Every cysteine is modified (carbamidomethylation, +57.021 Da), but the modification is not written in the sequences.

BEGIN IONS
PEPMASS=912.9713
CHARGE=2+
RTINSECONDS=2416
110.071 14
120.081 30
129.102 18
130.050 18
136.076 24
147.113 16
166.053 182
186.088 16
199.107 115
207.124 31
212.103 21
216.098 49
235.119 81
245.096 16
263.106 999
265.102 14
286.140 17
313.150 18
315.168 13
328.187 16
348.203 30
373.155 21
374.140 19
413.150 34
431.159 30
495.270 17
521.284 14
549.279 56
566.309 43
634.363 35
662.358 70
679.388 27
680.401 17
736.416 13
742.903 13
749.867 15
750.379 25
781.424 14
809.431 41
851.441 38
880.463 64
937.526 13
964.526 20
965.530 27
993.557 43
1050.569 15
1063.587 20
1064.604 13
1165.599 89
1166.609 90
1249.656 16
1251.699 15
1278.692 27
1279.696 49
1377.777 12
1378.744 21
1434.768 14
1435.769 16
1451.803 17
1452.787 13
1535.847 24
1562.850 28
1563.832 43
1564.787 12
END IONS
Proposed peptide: TNVPHIFAIGDIVGQPM[Oxidation]
Estimated probability: 0.99
Modified residues: oxidation on M17; Theoretical neutral mass: 1823.9240 Da; Precursor error: +2.2 ppm; Bonds covered: 14 of 16; From protein: Dihydrolipoyl dehydrogenase (lpdA, A0A191W1L6); Species: Vibrio anguillarum; Neutral mass: 1823.928 Da; Order not fixed by the main ion series: T1-N2, P4-H5
Matched peaks: 166.053 y(1); 263.106 y(2); 216.098 b(2); 315.168 b(3); 549.279 b(5); 662.358 b(6); 809.431 b(7); 880.463 b(8); 993.557 b(9); 1050.569 b(10); 1165.599 b(11); 1278.692 b(12); 1377.777 b(13); 1434.768 b(14); 1562.850 b(15); 199.107 y(2)-CH4SO; 245.096 y(2)-H2O; 373.155 y(3)-H2O; 374.140 y(3)-NH3; 431.159 y(4)-NH3; 521.284 a(5); 634.363 a(6); 186.088 int(GQ); 207.124 int(PH-CO); 235.119 int(PH); 286.140 int(IGD); 328.187 int(DIV); 348.203 int(PHI); 495.270 int(PHIF); 566.309 int(PHIFA); 679.388 int(PHIFAI); 110.071 imm. H; 120.081 imm. F; 1166.609 b(11) iso1; 1435.769 b(14) iso1

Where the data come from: The study's record names Vibrio anguillarum and Elsinorevirus NO16. Sample details: material: SDS-PAGE gel band (60 kDa) of purified phage preparation; extract: in-gel trypsin digestion. Proteins were digested with trypsin. The mass spectrometer used was Orbitrap Exploris 240, with HCD as the fragmentation method.